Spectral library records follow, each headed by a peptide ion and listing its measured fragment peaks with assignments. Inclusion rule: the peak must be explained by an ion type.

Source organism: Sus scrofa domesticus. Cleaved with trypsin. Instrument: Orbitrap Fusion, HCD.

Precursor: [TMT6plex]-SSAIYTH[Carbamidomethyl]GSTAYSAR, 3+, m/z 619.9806
110.071 | 0.22 = imm H
136.075 | 0.44 = imm Y
158.092 | 0.10 = y_1-NH3
175.119 | 0.34 = y_1
230.170 | 0.35 = tag ion
252.109 | 0.12 = int(H[Carbamidomethyl]G)
268.140 | 0.05 = int(TH[Carbamidomethyl]-CO)
296.135 | 0.08 = int(TH[Carbamidomethyl])
316.162 | 0.05 = y_3-NH3
317.203 | 0.07 = b_1
333.188 | 0.06 = y_3
404.235 | 0.11 = b_2
447.277 | 0.12 = a_3
475.272 | 0.59 = b_3
503.740 | 0.29 = y_9++
523.779 | 0.11 = b_7++
543.282 | 0.05 = b_8-H2O++
552.290 | 0.06 = b_8++
554.264 | 0.06 = y_10++
560.361 | 0.11 = a_4
567.291 | 0.05 = y_5
588.356 | 0.71 = b_4
614.313 | 0.06 = parent-NH3+++
637.322 | 0.07 = b_10-H2O++
646.330 | 0.05 = b_10++
668.338 | 0.08 = y_6
672.845 | 0.08 = b_11-H2O++
681.845 | 0.05 = b_11++
723.425 | 0.07 = a_5
751.419 | 0.51 = b_5
755.370 | 0.23 = y_7
794.379 | 0.10 = y_8-H2O
812.391 | 1.00 = y_8
824.471 | 0.08 = a_6
834.458 | 0.14 = b_6-H2O
852.468 | 0.29 = b_6
1006.473 | 0.23 = y_9
1107.516 | 0.08 = y_10
Assignment confidence: 0.90

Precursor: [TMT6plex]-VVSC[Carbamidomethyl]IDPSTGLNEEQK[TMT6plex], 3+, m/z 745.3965
102.055 | 0.08 = imm E
230.170 | 0.78 = tag ion
301.243 | 0.10 = a_1
329.238 | 0.24 = b_1
376.275 | 0.56 = y_1
428.306 | 0.22 = b_2
487.307 | 0.07 = y_2-NH3
504.334 | 0.35 = y_2
515.339 | 0.14 = b_3
615.366 | 0.08 = y_3-H2O
633.376 | 0.30 = y_3
647.374 | 0.12 = a_4
675.369 | 0.42 = b_4
762.418 | 0.22 = y_4
788.452 | 0.17 = b_5
859.436 | 0.07 = y_5-NH3
876.461 | 0.26 = y_5
903.479 | 1.00 = b_6
1046.563 | 0.12 = y_7
Assignment confidence: 0.99

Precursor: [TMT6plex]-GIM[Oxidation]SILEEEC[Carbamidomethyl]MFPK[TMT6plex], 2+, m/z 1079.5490
120.081 | 0.10 = imm F
230.170 | 1.00 = tag ion
287.191 | 0.15 = b_1
372.280 | 0.38 = a_2
376.275 | 0.59 = y_1
400.275 | 0.18 = b_2
473.328 | 0.96 = y_2
483.313 | 0.06 = b_3-CH4SO
547.310 | 0.06 = b_3
570.343 | 0.13 = b_4-CH4SO
620.395 | 0.16 = y_3
683.427 | 0.16 = b_5-CH4SO
747.423 | 0.08 = b_5
751.434 | 0.07 = y_4
796.510 | 0.11 = b_6-CH4SO
860.507 | 0.06 = b_6
911.465 | 0.08 = y_5
925.551 | 0.09 = b_7-CH4SO
1047.548 | 0.37 = parent-CH4SO++
1183.633 | 0.06 = b_9-CH4SO
Assignment confidence: 0.99